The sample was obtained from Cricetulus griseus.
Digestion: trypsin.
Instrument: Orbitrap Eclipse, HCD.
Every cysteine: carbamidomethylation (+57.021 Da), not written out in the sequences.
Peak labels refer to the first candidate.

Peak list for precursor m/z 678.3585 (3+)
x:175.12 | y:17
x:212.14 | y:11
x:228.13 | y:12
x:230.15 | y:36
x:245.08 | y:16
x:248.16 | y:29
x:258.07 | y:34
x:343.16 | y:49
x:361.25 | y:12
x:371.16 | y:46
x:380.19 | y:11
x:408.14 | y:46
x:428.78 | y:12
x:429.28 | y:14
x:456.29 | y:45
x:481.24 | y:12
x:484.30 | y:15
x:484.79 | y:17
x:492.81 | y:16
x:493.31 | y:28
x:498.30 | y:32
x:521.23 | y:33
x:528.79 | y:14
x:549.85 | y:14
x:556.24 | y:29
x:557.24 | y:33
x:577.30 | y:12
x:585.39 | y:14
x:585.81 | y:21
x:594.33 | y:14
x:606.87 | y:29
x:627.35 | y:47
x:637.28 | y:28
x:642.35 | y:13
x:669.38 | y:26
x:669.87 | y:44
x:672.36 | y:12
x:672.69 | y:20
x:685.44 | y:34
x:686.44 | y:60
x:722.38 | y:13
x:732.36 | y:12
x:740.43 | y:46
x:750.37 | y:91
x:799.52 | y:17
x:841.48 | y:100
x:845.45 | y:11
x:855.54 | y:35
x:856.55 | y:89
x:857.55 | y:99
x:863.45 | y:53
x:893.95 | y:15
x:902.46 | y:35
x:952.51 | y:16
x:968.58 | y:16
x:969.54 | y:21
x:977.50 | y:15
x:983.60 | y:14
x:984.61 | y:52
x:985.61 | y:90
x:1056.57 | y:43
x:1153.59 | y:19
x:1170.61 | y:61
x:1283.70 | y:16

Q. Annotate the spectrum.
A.
ion	m/z
y2 +TK	248.16
y3 +I	361.25
y4 +H	498.30
y5 +E	627.35
y6 +I	740.43
y7 +T	841.48
y8 +Q	969.54
y9 +S	1056.57
y9^2	528.79
y10 +N	1170.61
y10^2	585.81
y11 +I	1283.70
y11^2	642.35
y15^2	902.46
b2 +TK	230.15
b5 +DEY	637.28
b6 +L	750.37
b7 +I	863.45
b8 +N	977.50
y8-NH3	952.51
y10-NH3	1153.59
y10-NH3^2	577.30
y15-NH3^2	893.95
b2-H2O	212.14
b6-H2O	732.36
b7-H2O	845.45
a6	722.38
p-H2O^3	672.36
p-NH3^3	672.69
IN internal	228.13
DE internal	245.08
IEH internal	380.19
DEY internal	408.14
TIEH internal	481.24
DEYL internal	521.23

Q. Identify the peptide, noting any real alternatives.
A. TKDEYLINSQTIEHITK
Posterior probability: 99%
Competing matches: none

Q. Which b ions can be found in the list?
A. b2, b5, b6, b7 and b8.

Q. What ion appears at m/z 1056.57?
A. mz=1056.57; ion=y9; description=the last 9 residues (SQTIEHITK), charge 1+

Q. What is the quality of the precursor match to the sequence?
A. The m/z calculates to 678.3565, so the error is +2.9 ppm.

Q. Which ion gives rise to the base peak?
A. The signal at m/z 841.48 is annotated y7: the last 7 residues (TIEHITK), charge 1+.